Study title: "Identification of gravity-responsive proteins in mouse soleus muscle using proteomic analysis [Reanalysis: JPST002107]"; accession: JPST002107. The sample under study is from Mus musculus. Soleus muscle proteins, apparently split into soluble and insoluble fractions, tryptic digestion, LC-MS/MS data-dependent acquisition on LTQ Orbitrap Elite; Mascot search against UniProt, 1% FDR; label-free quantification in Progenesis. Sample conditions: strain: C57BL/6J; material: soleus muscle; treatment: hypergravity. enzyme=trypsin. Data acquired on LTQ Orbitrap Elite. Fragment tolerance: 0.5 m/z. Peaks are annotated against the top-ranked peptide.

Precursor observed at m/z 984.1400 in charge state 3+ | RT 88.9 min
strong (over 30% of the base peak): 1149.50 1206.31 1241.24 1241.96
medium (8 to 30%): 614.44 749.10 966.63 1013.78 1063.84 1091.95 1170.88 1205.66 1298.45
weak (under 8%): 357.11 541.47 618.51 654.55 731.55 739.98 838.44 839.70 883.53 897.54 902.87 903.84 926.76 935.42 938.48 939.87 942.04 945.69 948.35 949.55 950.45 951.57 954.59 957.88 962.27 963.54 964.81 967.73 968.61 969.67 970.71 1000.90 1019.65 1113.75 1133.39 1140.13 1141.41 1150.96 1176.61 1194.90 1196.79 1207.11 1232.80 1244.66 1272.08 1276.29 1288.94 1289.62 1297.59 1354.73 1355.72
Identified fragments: y6 (618.51), y7 +L (731.55), y9 +MT (963.54), y19++ (1013.78), y20++ +V (1063.84), y21++ +G (1091.95), y22++ +N (1149.50), y23++ +I (1205.66), y24++ +A (1241.24), y25++ +L (1297.59), b3 +DQL (357.11), b5 +LA (541.47), b6 +I (654.55)
Candidate: DQLLAINGVSC(+57.02)TN(+0.98)FSHASAMTLIDASGR
Match confidence: 50%
Next best: DQLLAIN(+0.98)GVSC(+57.02)TNFSHASAMTLIDASGR (prob. 20%)
Measured neutral mass: 2949.398 Da